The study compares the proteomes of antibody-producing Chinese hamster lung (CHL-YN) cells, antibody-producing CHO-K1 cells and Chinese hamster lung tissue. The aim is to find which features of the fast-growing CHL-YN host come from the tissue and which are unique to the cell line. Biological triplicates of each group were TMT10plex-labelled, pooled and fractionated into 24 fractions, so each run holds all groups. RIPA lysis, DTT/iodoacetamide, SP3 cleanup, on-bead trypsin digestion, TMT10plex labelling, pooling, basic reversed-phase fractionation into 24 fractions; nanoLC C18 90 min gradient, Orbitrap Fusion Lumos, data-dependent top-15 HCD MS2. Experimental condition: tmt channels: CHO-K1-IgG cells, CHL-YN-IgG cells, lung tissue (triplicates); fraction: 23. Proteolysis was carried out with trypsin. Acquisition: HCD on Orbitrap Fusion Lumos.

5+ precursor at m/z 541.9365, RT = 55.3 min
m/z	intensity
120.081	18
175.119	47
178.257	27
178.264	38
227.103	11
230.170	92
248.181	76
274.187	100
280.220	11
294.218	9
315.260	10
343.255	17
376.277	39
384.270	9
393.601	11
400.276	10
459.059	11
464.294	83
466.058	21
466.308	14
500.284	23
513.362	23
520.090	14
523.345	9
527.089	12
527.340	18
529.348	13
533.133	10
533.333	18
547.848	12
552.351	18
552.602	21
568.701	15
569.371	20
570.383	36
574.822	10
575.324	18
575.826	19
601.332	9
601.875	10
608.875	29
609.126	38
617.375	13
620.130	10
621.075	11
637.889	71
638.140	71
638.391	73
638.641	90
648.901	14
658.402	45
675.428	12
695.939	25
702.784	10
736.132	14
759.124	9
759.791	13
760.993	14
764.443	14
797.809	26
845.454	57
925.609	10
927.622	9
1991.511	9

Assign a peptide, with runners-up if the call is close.
[TMT6plex]-K[TMT6plex]FSK[TMT6plex]PDLK[TMT6plex]PFTPEVR - 0.99

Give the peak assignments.
  175.119 y1
  274.187 y2
  500.284 y4
  601.332 y5
  845.454 y7
  658.402 y9²⁺
  764.443 y11²⁺
  294.218 b1²⁺
  393.601 b4³⁺
  695.939 b6²⁺
  464.294 b6³⁺
  621.075 b8³⁺
  736.132 b11³⁺
  120.081 immonium F
  230.170 tag ion